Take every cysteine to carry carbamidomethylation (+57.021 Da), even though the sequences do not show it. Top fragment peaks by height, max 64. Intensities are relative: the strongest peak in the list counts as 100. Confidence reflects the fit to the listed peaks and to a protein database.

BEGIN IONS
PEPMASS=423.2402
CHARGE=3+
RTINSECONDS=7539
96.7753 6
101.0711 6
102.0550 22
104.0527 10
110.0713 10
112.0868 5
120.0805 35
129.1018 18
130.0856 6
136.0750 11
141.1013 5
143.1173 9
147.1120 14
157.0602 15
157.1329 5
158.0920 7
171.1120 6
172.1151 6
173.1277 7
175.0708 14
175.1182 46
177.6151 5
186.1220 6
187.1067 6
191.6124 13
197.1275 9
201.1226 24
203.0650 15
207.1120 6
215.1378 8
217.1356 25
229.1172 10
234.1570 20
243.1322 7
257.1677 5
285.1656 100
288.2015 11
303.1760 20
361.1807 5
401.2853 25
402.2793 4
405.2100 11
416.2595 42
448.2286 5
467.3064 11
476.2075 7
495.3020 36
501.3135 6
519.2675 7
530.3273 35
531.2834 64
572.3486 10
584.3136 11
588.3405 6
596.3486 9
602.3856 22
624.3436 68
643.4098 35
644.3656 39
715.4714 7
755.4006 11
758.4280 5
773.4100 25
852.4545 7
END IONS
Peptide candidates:
1. RQPLELDLQR [0.99]
Calculated mass: 1266.7044 Da | Intensity explained: 55% | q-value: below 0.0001
Identified fragments: 101.07 -> imm Q, 102.06 -> imm E, 112.09 -> imm R-NH3, 158.09 -> y1-NH3, 175.12 -> y1, 191.61 -> b3 2+, 201.12 -> int(LD-CO), 215.14 -> int(LE-CO), 229.12 -> int(LD), 243.13 -> int(LE), 257.17 -> a2, 285.17 -> b2, 303.18 -> y2, 416.26 -> y3, 467.31 -> a4, 495.30 -> b4, 531.28 -> y4, 596.35 -> a5, 624.34 -> b5, 644.37 -> y5, 755.40 -> y6-H2O, 773.41 -> y6, 852.45 -> b7

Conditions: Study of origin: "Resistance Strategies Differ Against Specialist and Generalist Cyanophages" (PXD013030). Conditions of this sample: organism: Synechococcus; treatment: cyanophage infection. The enzyme used for digestion was trypsin. Note that the data were acquired on Q Exactive with HCD fragmentation.